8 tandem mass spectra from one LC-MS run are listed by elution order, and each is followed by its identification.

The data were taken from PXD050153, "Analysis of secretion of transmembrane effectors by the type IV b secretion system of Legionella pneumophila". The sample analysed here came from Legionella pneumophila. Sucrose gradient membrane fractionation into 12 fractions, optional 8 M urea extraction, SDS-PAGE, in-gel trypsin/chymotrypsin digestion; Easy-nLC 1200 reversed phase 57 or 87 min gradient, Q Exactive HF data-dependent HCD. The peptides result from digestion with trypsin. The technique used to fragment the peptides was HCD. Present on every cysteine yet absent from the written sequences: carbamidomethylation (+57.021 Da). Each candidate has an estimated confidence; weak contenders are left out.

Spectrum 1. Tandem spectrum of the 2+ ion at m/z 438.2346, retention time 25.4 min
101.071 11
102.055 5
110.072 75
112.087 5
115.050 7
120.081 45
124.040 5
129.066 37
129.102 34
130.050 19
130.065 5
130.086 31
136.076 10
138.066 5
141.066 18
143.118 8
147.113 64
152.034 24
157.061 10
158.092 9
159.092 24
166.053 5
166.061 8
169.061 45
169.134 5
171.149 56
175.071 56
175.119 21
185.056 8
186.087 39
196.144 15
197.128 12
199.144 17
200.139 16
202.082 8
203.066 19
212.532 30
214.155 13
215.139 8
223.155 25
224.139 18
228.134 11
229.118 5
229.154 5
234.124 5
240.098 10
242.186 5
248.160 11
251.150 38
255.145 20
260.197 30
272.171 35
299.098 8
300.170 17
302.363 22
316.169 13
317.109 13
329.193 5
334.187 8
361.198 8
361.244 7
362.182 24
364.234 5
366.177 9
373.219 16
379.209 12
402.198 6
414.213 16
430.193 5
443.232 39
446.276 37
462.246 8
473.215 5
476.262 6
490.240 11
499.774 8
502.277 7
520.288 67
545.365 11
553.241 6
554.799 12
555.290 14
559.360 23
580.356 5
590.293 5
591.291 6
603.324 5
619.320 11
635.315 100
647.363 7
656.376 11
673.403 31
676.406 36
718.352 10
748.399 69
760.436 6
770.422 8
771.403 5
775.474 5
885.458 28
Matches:
1. DSNIWIK, probability 99%
Fragment assignments:
ion	m/z
y1-18	129.102
y1-17	130.086
y1	147.113
Imm-W	159.092
a2	175.071
b2-18	185.056
b2	203.066
y2-18	242.186
y2	260.197
b3-18	299.098
b3	317.109
a4	402.198
b4	430.193
y3	446.276
y4	559.360
y5-17	656.376
y5	673.403
y6	760.436

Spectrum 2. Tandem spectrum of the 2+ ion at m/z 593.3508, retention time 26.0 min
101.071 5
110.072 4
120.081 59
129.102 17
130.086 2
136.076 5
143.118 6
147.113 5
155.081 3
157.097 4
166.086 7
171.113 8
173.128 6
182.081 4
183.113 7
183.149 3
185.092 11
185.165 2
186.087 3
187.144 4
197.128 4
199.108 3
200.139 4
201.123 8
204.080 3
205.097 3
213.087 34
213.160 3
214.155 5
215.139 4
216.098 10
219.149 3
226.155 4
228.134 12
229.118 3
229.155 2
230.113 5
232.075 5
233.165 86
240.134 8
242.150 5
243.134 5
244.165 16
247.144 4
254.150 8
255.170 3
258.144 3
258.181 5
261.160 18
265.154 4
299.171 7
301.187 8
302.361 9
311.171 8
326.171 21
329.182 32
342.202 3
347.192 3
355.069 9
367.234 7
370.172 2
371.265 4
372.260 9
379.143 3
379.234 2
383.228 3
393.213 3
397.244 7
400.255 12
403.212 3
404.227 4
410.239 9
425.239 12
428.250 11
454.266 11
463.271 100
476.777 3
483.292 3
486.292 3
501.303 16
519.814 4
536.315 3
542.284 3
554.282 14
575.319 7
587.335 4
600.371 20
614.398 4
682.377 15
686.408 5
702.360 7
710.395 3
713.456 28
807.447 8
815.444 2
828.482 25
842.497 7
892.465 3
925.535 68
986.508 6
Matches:
1. FLPDLVEKPK, probability 99%
Fragment assignments:
ion	m/z
Imm-F	120.081
y1-18	129.102
y1-17	130.086
y1	147.113
internal PD-28	185.092
internal LV-28	185.165
internal DL-28	201.123
internal PD	213.087
internal LV	213.160
y2-18	226.155
internal DL	229.118
a2	233.165
internal EK-18	240.134
y2	244.165
internal EK	258.144
b2	261.160
internal LPD	326.171
internal LVE	342.202
y3	372.260
internal PDLV	425.239
y8-18(2+)	454.266
y8(2+)	463.271
y4-18	483.292
y4	501.303
y9(2+)	519.814
internal PDLVE	554.282
y5	600.371
internal PDLVEK	682.377
y6	713.456
y7	828.482
y8	925.535

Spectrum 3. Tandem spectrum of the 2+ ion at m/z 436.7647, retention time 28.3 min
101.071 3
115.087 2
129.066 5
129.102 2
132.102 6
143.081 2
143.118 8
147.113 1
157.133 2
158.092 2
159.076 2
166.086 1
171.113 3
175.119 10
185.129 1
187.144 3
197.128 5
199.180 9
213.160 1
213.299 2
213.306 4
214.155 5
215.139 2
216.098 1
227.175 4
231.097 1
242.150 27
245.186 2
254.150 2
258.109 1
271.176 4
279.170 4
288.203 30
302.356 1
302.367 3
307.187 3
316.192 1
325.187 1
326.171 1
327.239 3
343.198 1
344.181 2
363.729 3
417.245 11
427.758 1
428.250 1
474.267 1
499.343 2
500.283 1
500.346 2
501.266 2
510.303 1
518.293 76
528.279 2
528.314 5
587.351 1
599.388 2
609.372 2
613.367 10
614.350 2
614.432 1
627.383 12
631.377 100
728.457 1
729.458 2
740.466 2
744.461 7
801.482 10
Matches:
1. AGILTELR, probability 99%
Fragment assignments:
ion	m/z
a2	101.071
b2	129.066
internal GI-28	143.118
y1-17	158.092
internal GI	171.113
y1	175.119
internal LT-28	187.144
internal LT-18	197.128
internal IL-28	199.180
a3	214.155
internal LT	215.139
internal IL	227.175
internal TE	231.097
b3	242.150
y2-17	271.176
y2	288.203
y5-18(2+)	307.187
y5(2+)	316.192
internal LTE-18	326.171
internal LTE	344.181
y6-18(2+)	363.729
y3	417.245
parent-18(2+)	427.758
parent-17(2+)	428.250
y4-18	500.283
y4-17	501.266
y4	518.293
y5-18	613.367
y5-17	614.350
y5	631.377
y6	744.461
y7	801.482

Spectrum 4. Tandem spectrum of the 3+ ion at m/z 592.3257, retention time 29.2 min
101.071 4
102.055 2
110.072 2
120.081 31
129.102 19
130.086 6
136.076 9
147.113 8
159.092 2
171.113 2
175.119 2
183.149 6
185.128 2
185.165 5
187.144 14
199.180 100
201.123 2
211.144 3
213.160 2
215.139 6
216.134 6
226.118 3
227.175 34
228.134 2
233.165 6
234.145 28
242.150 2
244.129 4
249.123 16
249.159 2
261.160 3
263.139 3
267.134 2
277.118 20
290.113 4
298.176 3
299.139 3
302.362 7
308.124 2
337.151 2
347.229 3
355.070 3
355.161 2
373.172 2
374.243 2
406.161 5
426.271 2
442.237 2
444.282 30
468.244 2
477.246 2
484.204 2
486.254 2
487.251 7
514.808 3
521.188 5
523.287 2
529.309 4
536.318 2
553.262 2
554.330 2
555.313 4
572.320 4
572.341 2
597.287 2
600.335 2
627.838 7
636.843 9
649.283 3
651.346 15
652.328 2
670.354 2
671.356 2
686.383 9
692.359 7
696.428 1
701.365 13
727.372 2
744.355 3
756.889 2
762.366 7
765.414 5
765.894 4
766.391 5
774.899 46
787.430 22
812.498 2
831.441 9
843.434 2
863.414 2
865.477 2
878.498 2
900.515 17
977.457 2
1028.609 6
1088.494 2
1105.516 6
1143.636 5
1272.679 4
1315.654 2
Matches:
1. LLFEEDKLTNQPISK, probability 99%
Fragment assignments:
ion	m/z
Imm-Q	101.071
Imm-E	102.055
Imm-F	120.081
y1-18	129.102
y1-17	130.086
y1	147.113
internal PI-28	183.149
internal LT-28	187.144
a2	199.180
internal IS	201.123
internal PI	211.144
internal LT	215.139
y2-18	216.134
internal QP	226.118
b2	227.175
internal LF-28	233.165
y2	234.145
internal DK	244.129
internal FE-28	249.123
internal LF	261.160
internal FE	277.118
internal PIS	298.176
y3	347.229
internal EDK-18	355.161
internal EDK	373.172
b3	374.243
internal FEE	406.161
y4-18	426.271
y4	444.282
b8-17(2+)	486.254
y9(2+)	514.808
internal FEED	521.188
y5-18	554.330
y5-17	555.313
y10(2+)	572.320
y5	572.341
y11-18(2+)	627.838
y11(2+)	636.843
y6	686.383
y12-18(2+)	692.359
y12(2+)	701.365
y13-18(2+)	765.894
y13-17(2+)	766.391
y13(2+)	774.899
y7	787.430
y14(2+)	831.441
y8	900.515
y9	1028.609
y10	1143.636
y11	1272.679
Likely also present: GSYLIEVNYK, 2+, precursor 593.31. Ions: b3 308.124, y4 523.287, y5 652.328, y6 765.414, y7 878.498

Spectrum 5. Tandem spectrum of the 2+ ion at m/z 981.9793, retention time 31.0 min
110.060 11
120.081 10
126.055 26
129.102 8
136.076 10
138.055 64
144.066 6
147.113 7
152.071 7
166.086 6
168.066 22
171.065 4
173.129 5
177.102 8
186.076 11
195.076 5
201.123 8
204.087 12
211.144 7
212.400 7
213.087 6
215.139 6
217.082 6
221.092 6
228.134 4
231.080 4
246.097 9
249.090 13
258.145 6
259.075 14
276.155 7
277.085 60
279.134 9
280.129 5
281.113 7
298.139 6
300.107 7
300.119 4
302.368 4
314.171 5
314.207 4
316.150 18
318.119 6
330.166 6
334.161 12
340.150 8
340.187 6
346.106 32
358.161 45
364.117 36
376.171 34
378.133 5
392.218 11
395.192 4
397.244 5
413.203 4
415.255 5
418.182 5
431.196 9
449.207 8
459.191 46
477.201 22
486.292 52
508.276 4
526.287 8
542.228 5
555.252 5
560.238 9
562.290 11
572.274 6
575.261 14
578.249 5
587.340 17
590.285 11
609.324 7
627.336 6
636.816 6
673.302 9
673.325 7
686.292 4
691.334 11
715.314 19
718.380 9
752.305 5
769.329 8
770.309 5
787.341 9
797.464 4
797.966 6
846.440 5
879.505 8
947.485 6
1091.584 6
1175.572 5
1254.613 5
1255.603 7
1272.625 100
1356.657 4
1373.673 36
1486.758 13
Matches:
1. M(+15.99)ESLLTPNNTQMTPLEK, probability 99%
Fragment assignments:
ion	m/z
y1-18	129.102
y1	147.113
internal SL-28	173.129
internal SL	201.123
internal PL	211.144
b2-64	213.087
internal LT	215.139
internal ES	217.082
a2	249.090
y2-18	258.145
b2-18	259.075
y2	276.155
b2	277.085
b3-64	300.119
internal SLL	314.207
internal ESL	330.166
internal PLE	340.187
b3-18	346.106
b3	364.117
b4-64	413.203
internal SLLT	415.255
a4	449.207
b4-18	459.191
b4	477.201
y4	486.292
b5-64	526.287
internal PNNTQ	555.252
a5	562.290
b5-18	572.274
y5	587.340
b5	590.285
b6-64	627.336
y11(2+)	636.816
b6-18	673.325
internal PNNTQM	686.292
b6	691.334
y6	718.380
y7	846.440
y8	947.485
y10	1175.572
y11-18	1254.613
y11-17	1255.603
y11	1272.625
y12-17	1356.657
y12	1373.673
y13	1486.758

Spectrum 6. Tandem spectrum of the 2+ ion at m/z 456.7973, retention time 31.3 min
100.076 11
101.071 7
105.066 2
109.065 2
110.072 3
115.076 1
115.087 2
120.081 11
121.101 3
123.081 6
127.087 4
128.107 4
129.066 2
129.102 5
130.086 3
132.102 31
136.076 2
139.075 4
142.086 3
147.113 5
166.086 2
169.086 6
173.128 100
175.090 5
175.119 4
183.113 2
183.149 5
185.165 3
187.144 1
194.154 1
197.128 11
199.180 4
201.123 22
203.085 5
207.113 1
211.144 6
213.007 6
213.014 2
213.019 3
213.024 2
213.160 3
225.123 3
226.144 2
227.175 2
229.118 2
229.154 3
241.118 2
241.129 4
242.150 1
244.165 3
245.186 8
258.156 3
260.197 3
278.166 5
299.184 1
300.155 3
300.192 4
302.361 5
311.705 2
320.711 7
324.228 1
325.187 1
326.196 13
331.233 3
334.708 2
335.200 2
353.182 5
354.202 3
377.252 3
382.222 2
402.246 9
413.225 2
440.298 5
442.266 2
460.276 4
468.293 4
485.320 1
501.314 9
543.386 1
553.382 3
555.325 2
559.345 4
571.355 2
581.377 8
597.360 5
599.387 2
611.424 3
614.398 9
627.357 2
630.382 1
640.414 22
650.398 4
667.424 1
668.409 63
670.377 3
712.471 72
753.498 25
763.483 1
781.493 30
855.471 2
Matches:
1. SITRPIIL, probability 90%
Fragment assignments:
ion	m/z
y1	132.102
a2	173.128
b2-18	183.113
internal PI-28	183.149
b2	201.123
internal PI	211.144
y2-18	227.175
y2	245.186
internal TR	258.156
b5(2+)	278.166
internal PII	324.228
b6-17(2+)	326.196
b6(2+)	334.708
internal ITRP	468.293
b5	555.325
y5	611.424
a6	640.414
b6-18	650.398
b6	668.409
y6	712.471
a7	753.498
b7-18	763.483
b7	781.493

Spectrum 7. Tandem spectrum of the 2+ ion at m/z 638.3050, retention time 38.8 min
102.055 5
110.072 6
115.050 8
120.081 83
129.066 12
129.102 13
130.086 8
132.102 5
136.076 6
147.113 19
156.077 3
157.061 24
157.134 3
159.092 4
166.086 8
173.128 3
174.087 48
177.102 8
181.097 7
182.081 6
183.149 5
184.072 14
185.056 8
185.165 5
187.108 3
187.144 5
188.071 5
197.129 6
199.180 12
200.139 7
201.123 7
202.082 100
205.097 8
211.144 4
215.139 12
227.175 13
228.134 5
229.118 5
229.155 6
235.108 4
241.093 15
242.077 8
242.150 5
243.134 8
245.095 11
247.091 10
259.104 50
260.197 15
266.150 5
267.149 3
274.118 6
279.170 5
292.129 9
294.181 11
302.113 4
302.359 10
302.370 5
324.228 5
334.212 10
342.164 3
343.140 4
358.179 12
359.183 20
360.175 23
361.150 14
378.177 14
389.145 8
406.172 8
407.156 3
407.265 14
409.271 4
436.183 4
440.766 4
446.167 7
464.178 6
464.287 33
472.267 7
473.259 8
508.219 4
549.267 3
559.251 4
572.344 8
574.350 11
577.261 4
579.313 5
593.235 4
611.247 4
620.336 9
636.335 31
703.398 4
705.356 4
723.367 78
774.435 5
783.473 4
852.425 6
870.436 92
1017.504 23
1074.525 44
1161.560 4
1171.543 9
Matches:
1. NSGFFSGDGFLK, probability 99%
Fragment assignments:
ion	m/z
Imm-F	120.081
y1-18	129.102
y1-17	130.086
y1	147.113
a2	174.087
internal GF-28	177.102
b2-18	184.072
b2-17	185.056
b2	202.082
internal GF	205.097
internal FS	235.108
b3-18	241.093
b3-17	242.077
b3	259.104
y2	260.197
internal SGF-18	274.118
internal SGF	292.129
a4	378.177
b4-17	389.145
b4	406.172
internal FSGD	407.156
y3	407.265
y4	464.287
y5	579.313
y6	636.335
y7-18	705.356
y7	723.367
y8-18	852.425
y8	870.436
y9	1017.504
y10	1074.525
y11	1161.560

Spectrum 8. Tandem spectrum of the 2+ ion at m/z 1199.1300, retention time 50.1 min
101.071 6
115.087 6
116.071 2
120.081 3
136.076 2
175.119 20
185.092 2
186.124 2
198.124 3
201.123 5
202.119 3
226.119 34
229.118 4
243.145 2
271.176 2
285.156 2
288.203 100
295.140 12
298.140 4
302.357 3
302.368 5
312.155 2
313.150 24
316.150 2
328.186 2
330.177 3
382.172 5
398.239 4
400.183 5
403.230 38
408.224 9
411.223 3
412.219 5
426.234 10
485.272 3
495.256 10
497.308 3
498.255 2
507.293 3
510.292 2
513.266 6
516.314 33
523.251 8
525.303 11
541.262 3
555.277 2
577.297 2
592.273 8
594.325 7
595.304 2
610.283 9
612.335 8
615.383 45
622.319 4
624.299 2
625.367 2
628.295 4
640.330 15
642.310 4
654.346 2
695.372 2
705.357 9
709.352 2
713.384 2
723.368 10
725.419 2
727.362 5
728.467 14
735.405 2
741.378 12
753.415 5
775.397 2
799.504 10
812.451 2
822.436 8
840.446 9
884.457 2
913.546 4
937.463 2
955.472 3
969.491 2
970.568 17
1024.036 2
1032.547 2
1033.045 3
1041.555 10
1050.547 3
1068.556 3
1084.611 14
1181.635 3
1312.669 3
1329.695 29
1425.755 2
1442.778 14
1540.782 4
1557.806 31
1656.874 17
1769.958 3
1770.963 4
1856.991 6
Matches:
1. EVSPQSLVDLMNNGNAIVIDIR, probability 99%
Fragment assignments:
ion	m/z
Imm-Q	101.071
y1	175.119
internal SP	185.092
internal PQ-28	198.124
a2	201.123
internal PQ	226.119
b2	229.118
y2-17	271.176
y2	288.203
internal SPQ-18	295.140
b3-18	298.140
internal SPQ	313.150
b3	316.150
internal LVD	328.186
internal NAIV	398.239
internal SPQS	400.183
y3	403.230
internal VSPQ	412.219
internal PQSL	426.234
a5	513.266
y4	516.314
b5-18	523.251
internal PQSLV	525.303
b5	541.262
b6-18	610.283
y5	615.383
b6	628.295
internal PQSLVD	640.330
y13-17(2+)	713.384
b7-18	723.368
y6	728.467
b7	741.378
y7	799.504
a8	812.451
b8-18	822.436
b8	840.446
y8	913.546
b9-18	937.463
b9	955.472
y9	970.568
y19-18(2+)	1032.547
y19-17(2+)	1033.045
y19(2+)	1041.555
b10-18	1050.547
b10	1068.556
y10	1084.611
y11-17	1181.635
y12-17	1312.669
y12	1329.695
y13-17	1425.755
y13	1442.778
y14-17	1540.782
y14	1557.806
y15	1656.874
y16	1769.958
y16+i	1770.963
y17	1856.991